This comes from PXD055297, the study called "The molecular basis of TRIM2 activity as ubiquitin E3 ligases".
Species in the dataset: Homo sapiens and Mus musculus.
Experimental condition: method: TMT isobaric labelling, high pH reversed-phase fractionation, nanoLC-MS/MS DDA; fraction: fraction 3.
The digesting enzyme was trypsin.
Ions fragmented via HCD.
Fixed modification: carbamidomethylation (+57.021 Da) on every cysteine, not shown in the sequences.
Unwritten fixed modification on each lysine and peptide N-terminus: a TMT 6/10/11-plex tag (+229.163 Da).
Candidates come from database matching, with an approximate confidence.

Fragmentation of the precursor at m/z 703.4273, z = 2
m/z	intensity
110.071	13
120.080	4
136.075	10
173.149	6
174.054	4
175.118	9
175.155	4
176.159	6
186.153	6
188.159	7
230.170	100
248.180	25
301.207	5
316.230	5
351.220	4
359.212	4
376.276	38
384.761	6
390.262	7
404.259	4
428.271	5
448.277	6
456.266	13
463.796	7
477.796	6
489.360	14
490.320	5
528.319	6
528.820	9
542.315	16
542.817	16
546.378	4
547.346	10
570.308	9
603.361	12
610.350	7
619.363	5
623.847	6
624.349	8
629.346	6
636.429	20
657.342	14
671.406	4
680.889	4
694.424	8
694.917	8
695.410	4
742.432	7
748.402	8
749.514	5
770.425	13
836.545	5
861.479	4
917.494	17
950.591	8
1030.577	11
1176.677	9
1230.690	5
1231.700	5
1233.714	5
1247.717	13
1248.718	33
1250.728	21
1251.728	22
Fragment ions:
| m/z | ion |
|---|---|
| 120.080 | imm(F) |
| 230.170 | tag ion |
| 376.276 | y(1) |
| 428.271 | a(2) |
| 456.266 | b(2) |
| 489.360 | y(2) |
| 542.315 | a(3) |
| 570.308 | b(3) |
| 629.346 | a(4) |
| 636.429 | y(3) |
| 657.342 | b(4) |
| 694.424 | precursor-18^2 |
| 694.917 | precursor-17^2 |
| 742.432 | a(5) |
| 749.514 | y(4) |
| 770.425 | b(5) |
| 836.545 | y(5) |
| 917.494 | b(6) |
| 950.591 | y(6) |
| 1030.577 | b(7) |
Candidate: PENSIFLK
Confidence: firm, 99%
Modifications: only the fixed ones; Error: +1.3 ppm; Bond coverage: 6 of 7; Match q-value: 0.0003